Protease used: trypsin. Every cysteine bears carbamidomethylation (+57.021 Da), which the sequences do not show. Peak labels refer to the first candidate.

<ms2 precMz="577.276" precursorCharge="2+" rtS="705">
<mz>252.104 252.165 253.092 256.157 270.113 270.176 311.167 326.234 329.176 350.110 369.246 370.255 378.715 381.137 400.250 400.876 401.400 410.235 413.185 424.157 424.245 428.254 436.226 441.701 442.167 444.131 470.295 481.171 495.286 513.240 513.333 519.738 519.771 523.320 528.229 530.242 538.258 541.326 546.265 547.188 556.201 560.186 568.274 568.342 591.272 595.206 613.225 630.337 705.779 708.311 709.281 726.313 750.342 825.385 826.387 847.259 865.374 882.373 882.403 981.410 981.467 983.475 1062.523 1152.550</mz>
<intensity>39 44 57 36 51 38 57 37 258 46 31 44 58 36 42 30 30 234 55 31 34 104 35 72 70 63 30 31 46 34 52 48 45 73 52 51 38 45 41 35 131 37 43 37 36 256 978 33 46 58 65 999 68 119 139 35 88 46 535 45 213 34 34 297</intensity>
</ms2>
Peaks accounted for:
270.113  y(2) +HN
442.167  y(4) +GD
556.201  y(5) +N
613.225  y(6) +G
726.313  y(7) +I
825.385  y(8) +V
413.185  y(8)^2+
882.403  y(9) +G
441.701  y(9)^2+
981.467  y(10) +V
329.176  b(4)
428.254  b(5) +V
541.326  b(6) +I
253.092  y(2)-NH3
424.157  y(4)-H2O
595.206  y(6)-H2O
708.311  y(7)-H2O
709.281  y(7)-NH3
865.374  y(9)-NH3
311.167  b(4)-H2O
410.235  b(5)-H2O
523.320  b(6)-H2O
400.250  a(5)
513.333  a(6)
568.274  precursor-H2O^2+
369.246  internal VGVI
Top candidate: ATVGVIGNGDHN
Probability correct: 99%
Competing matches: none in contention
Modified residues: none
Chemical formula: C47H76N16O18
Matched intensity: 71%
Backbone bonds with an ion: 8 of 11
Neutral mass: 1152.537 Da
Termini: one end was not made by the enzyme